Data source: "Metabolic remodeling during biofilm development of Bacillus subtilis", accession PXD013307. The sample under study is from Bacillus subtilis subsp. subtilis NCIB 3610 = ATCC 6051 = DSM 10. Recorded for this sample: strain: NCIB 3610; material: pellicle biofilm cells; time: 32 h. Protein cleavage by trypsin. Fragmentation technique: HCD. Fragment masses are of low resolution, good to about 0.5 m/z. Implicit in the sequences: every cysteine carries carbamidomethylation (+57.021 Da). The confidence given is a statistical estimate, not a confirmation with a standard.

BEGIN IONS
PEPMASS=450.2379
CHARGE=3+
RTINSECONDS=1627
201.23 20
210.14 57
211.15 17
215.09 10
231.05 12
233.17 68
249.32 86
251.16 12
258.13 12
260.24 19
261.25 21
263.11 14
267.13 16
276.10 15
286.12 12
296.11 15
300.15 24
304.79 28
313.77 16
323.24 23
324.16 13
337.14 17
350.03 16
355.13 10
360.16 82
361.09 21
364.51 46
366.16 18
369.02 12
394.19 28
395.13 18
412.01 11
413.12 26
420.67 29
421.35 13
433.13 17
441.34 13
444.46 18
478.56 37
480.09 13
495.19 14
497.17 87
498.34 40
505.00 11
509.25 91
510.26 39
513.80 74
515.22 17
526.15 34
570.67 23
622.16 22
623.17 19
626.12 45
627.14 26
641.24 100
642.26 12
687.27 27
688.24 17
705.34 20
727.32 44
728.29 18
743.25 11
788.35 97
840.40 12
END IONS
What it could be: no peptide assigned
Precursor neutral mass: 1347.692 Da